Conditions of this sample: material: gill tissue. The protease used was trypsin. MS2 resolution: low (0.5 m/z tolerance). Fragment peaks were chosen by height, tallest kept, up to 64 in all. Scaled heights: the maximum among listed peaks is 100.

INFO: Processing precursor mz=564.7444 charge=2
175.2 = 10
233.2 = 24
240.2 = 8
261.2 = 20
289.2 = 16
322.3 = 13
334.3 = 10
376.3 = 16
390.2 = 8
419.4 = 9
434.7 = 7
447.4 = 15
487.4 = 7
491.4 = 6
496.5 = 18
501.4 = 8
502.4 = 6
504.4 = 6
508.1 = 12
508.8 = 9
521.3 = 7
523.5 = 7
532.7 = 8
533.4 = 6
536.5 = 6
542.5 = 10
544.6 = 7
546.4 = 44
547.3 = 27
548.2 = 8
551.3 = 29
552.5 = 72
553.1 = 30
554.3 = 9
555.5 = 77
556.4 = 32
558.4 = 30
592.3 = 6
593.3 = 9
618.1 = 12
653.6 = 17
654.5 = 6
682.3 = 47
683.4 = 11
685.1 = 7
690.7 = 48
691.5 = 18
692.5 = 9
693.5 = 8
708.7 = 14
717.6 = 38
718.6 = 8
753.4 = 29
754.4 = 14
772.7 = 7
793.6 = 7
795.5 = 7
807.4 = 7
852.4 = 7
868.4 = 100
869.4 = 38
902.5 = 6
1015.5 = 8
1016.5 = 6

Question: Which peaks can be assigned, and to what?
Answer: {"y1": 175.2, "y2": 322.3, "y4": 551.3, "y5": 682.3, "y6": 753.4, "y7": 868.4, "y7++": 434.7, "y8": 1015.5, "b2": 261.2, "b3": 376.3, "b4": 447.4, "b7": 807.4, "y4-H2O": 533.4, "a2": 233.2, "prec-H2O++": 555.5, "y5 13C": 683.4, "y6 13C": 754.4, "y7 13C": 869.4, "y8 13C": 1016.5}

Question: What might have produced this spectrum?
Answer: IFDAMNDM(ox)R 0.99